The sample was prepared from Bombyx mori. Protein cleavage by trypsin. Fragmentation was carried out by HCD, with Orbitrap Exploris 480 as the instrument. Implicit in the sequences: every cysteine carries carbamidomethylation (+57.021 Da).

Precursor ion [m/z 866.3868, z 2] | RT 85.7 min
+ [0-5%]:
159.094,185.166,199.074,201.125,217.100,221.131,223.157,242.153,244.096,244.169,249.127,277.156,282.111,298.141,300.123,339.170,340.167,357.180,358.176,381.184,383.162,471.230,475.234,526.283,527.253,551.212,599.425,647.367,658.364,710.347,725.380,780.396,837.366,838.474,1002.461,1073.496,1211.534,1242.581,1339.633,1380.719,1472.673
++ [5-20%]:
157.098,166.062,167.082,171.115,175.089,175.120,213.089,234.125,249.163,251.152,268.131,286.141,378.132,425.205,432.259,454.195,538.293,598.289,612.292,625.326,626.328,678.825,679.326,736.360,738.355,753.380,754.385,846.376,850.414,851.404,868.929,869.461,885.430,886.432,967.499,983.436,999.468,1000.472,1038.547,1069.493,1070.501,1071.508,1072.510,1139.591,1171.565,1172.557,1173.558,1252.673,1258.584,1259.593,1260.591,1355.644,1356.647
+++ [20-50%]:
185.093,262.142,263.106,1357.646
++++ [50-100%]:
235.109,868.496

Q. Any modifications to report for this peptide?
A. The answer is no.

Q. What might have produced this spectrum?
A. DFDPSTANMQSLYDK
Probability correct: 0.99

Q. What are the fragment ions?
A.
235.109: a2
262.142: y2
263.106: b2
378.132: b3
425.205: y3
538.293: y4
625.326: y5
736.360: y6-NH3
753.380: y6
1069.493: y9
1070.501: y9 iso1